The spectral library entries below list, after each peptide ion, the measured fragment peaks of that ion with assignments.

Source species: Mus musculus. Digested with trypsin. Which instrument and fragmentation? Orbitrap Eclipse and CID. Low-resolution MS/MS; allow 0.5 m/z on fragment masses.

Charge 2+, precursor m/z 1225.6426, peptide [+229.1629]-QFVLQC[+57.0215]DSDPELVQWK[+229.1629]
358.4, 17
376.3, 40 (y1)
477.2, 19 (a2)
505.3, 98 (b2)
562.2, 87 (y2)
576.4, 24
604.5, 145
672.2, 16
673.2, 43
690.5, 151 (y3)
717.4, 113 (b4)
718.5, 17 (b4 isotope)
789.3, 73 (y4)
817.5, 16
845.4, 139 (b5)
846.5, 29 (b5 isotope)
902.5, 81 (y5)
961.2, 22
1005.4, 38 (b6)
1110.6, 39 (y7-H2O)
1112.0, 28
1120.4, 235 (b7)
1121.0, 39
1121.5, 51
1127.6, 41
1128.6, 999 (y7)
1129.7, 205 (y7 isotope)
1172.4, 16
1175.1, 19
1180.0, 19
1182.6, 56
1184.9, 25
1190.2, 22
1193.8, 41
1203.8, 17
1204.4, 25
1207.8, 93
1243.6, 24 (y8)
1304.4, 32 (b9-H2O)
1305.7, 64
1322.6, 811 (b9)
1323.7, 211 (b9 isotope)
1330.6, 197 (y9)
1331.7, 59 (y9 isotope)
1445.6, 51 (y10)
1446.8, 18 (y10 isotope)
1489.6, 17
1548.6, 50 (b11)
1549.6, 23 (b11 isotope)
1605.7, 122 (y11)
1606.7, 42 (y11 isotope)
1661.8, 66 (b12)
1662.9, 16 (b12 isotope)
1716.6, 49
1717.8, 19
1733.6, 62 (y12)
1734.8, 20 (y12 isotope)
1760.7, 120 (b13)
1761.7, 50 (b13 isotope)
1846.7, 81 (y13)
1847.6, 48 (y13 isotope)
1888.7, 47
1889.6, 18
1945.6, 27
P(correct): 99%

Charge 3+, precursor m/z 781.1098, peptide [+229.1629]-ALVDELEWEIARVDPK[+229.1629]
230.1, 18
301.2, 17
376.2, 32 (y1)
409.2, 18
414.3, 20
473.3, 383 (y2)
474.4, 101 (y2 isotope)
509.3, 20
514.6, 44
523.4, 31
556.6, 25
588.3, 21 (y3)
628.3, 64 (b4)
629.5, 25 (b4 isotope)
656.3, 26
670.4, 57 (y4-NH3)
672.2, 88 (y9 2+)
689.4, 20
717.2, 17
723.8, 37
743.7, 27
747.8, 23
753.3, 20
757.3, 32 (b5)
758.5, 30
760.0, 31
763.3, 50
768.2, 19
772.5, 24
810.3, 18
817.2, 55
821.5, 44
828.3, 37
833.5, 22
835.5, 17
839.4, 54
846.2, 21
857.5, 41 (y12 2+)
858.2, 41
870.5, 32 (b6)
871.4, 18 (b6 isotope)
876.8, 39
882.6, 46
899.5, 19
915.1, 34 (y13 2+)
916.3, 29
919.5, 36
925.7, 62
935.4, 999 (b14 2+)
963.3, 39
965.1, 37
991.0, 49
996.9, 111
999.5, 96 (b7)
1000.7, 18 (b7 isotope)
1015.6, 34
1021.4, 35
1029.8, 21
1056.8, 21
1092.7, 85
1094.0, 96
1095.1, 19
1241.5, 19
1242.6, 18
P(correct): 99%

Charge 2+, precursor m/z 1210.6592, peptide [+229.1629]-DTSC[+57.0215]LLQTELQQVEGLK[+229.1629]
376.2, 385 (y1)
546.3, 799 (y3)
547.3, 327 (y3 isotope)
675.4, 651 (y4)
676.3, 319 (y4 isotope)
693.2, 356 (b4)
774.4, 530 (y5)
775.5, 244 (y5 isotope)
778.4, 253 (a5)
806.2, 768 (b5)
807.3, 411 (b5 isotope)
885.5, 362
902.4, 395 (y6)
903.2, 378
919.5, 999 (b6)
920.5, 708 (b6 isotope)
997.6, 216
1013.5, 230 (y7-NH3)
1014.5, 210
1030.5, 420 (y7)
1031.6, 455
1047.5, 934 (b7)
1048.5, 675 (b7 isotope)
1084.5, 489
1109.9, 207
1129.6, 198
1143.7, 542 (y8)
1144.7, 589
1148.5, 259 (b8)
1149.5, 379
1157.7, 253
1168.0, 205
1175.3, 209
1178.6, 418
1180.0, 451
1181.1, 446
1187.9, 197
1188.8, 267
1189.8, 939
1193.3, 461
1194.4, 296
1272.6, 231 (y9)
1273.6, 414
1277.5, 428 (b9)
1278.6, 612
1373.7, 620 (y10)
1374.7, 852
1391.1, 799
1484.7, 388
1485.8, 274
1501.8, 359 (y11)
1502.8, 739
1518.6, 241 (b11)
1519.8, 750
1614.8, 195 (y12)
1615.9, 736
1647.7, 402
1648.8, 195
1729.0, 360
1746.8, 453
1747.9, 205
1874.6, 229
1875.7, 907
1877.0, 258
P(correct): 99%

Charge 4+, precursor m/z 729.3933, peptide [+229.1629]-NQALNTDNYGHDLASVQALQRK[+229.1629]
376.2, 89 (y1)
472.1, 64 (b2)
515.3, 42
532.5, 401 (y2 or y12 3+)
536.3, 50 (y7 2+)
539.8, 105
543.1, 179 (b3)
551.2, 132
551.9, 80
580.0, 246 (y8 2+)
600.3, 81
605.9, 219 (y14 3+)
615.5, 456 (y9 2+)
616.5, 46
632.3, 175 (b9 2+)
633.0, 49
638.1, 242
643.1, 49
643.9, 546 (y15 3+)
652.2, 54
656.3, 209 (b4)
657.5, 96 (b4 isotope)
670.8, 75
672.1, 922 (y10 2+)
682.1, 63 (y16 3+)
694.2, 52
697.4, 59
707.5, 62
710.4, 50
711.8, 64
714.3, 180
715.7, 316 (y17 3+)
720.9, 341
753.9, 84 (y18 3+)
770.3, 113 (b5)
771.2, 66 (b5 isotope)
778.2, 84
778.9, 61
787.0, 309 (b12 2+)
798.2, 437 (y12 2+)
826.8, 999 (y13 2+)
829.7, 46
843.8, 145 (b13 2+)
852.5, 44
853.4, 49 (b6-H2O)
878.7, 45 (b14 2+)
907.8, 101 (y14 2+)
908.7, 158
913.4, 58 (b15-H2O 2+)
914.0, 89
914.8, 94
919.8, 142
920.7, 181
956.7, 46
965.4, 157 (y15 2+)
986.3, 256 (b7)
987.4, 130 (b7 isotope)
1022.5, 78 (y16 2+)
1100.5, 146 (b8)
1101.5, 65 (b8 isotope)
1263.7, 92 (b9)
1303.5, 43 (b10-NH3)
1320.5, 92 (b10)
1321.4, 63 (b10 isotope)
P(correct): 99%